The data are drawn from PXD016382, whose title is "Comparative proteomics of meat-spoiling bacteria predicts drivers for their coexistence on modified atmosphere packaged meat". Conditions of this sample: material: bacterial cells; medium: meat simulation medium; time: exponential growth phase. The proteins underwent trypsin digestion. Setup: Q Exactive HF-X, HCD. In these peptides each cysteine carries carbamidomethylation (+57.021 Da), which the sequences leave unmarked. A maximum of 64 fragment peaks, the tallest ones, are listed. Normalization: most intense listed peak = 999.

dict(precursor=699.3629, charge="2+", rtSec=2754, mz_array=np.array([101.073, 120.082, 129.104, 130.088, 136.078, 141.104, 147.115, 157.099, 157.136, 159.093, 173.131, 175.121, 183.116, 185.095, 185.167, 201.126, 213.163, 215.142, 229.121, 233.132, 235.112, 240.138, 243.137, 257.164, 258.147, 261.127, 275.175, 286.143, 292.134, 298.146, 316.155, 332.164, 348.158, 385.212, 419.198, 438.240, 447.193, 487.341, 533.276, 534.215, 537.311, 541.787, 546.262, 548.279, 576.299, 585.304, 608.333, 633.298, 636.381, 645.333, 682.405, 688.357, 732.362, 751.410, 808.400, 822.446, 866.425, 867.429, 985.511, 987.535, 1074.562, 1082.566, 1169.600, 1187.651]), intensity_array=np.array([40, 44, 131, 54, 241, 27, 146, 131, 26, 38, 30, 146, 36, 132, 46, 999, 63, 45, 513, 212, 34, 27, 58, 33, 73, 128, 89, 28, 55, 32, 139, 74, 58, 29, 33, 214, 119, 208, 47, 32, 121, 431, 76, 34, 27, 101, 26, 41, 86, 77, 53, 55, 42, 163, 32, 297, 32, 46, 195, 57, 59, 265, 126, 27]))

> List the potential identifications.
DISPYADVVYQK
ID confidence: confident, 99%
Lower-ranked matches: n/a

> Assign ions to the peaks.
y1+ (147.115), y2+ (275.175), y3+ (438.240), y4+ (537.311), y5+ (636.381), y6+ (751.410), y7+ (822.446), y8+ (985.511), y9+ (1082.566), y9++ (541.787), y10+ (1169.600), y10++ (585.304), b2+ (229.121), b3+ (316.155), y1-H2O+ (129.104), y1-NH3+ (130.088), y2-H2O+ (257.164), y2-NH3+ (258.147), y9-NH3++ (533.276), y10-H2O++ (576.299), b3-H2O+ (298.146), a2+ (201.126), SP-CO internal (157.099), SP internal (185.095), PY-CO internal (233.132), YA internal (235.112), PY internal (261.127), ADV internal (286.143), YQ internal (292.134), PYA internal (332.164), SPY internal (348.158), ADVV internal (385.212), SPYA internal (419.198), PYAD internal (447.193), PYADV internal (546.262), PYADVV internal (645.333), Imm-Q (101.073), Imm-Y (136.078)

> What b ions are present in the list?
b2 and b3.